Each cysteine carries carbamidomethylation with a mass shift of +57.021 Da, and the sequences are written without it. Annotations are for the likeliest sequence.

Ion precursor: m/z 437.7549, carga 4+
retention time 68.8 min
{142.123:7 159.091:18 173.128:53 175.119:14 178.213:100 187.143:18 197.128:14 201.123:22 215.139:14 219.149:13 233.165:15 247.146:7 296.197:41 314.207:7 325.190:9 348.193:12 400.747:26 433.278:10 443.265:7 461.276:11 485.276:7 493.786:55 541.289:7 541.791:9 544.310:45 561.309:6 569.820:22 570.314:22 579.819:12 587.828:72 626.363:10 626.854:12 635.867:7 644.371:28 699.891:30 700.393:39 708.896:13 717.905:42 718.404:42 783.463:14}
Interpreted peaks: y8++ 587.828, y6++ 493.786, int(TV-CO) 173.128, y7++ 544.310, y10++ M+1 718.404, y10++ 717.905, b3-H2O 296.197, b11-H2O++ 700.393, y9++ 644.371, y5++ 400.747, int(TV) 201.123, Imm-W 159.091, a2 187.143, y1 175.119, y5-NH3 783.463, b2-H2O 197.128, b2 215.139, int(VF-CO) 219.149, y10-H2O++ 708.896, int(TVF) 348.193, b4 461.276, a4 433.278, int(VF) 247.146, y6-NH3++ 485.276, b4-H2O 443.265, b3 314.207
Matches: {"ITVFLSTWNK(gg)LRR": "near certain"}
Modified residues: a diglycine remnant of ubiquitin on K10
Molecular formula: C80H130N24O20
Bonds covered: 8 of 12
From protein: E3 ubiquitin-protein ligase RNF213 (RNF213, Q63HN8)
Species: Homo sapiens
Neutral mass: 1746.990 Da
Order not fixed by the main ion series: I1-T2, N9-R12

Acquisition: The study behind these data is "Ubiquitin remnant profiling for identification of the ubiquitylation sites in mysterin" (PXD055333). Sample species: Homo sapiens. Sample details: strain: HEK293T; material: cells; genotype: mysterin RING finger and RZ finger mutant (H4014N/H4509A) overexpression; extract: K-ε-GG ubiquitin remnant peptide enrichment. Enzyme: trypsin. Precursors were fragmented using HCD; instrument: Orbitrap Fusion Lumos.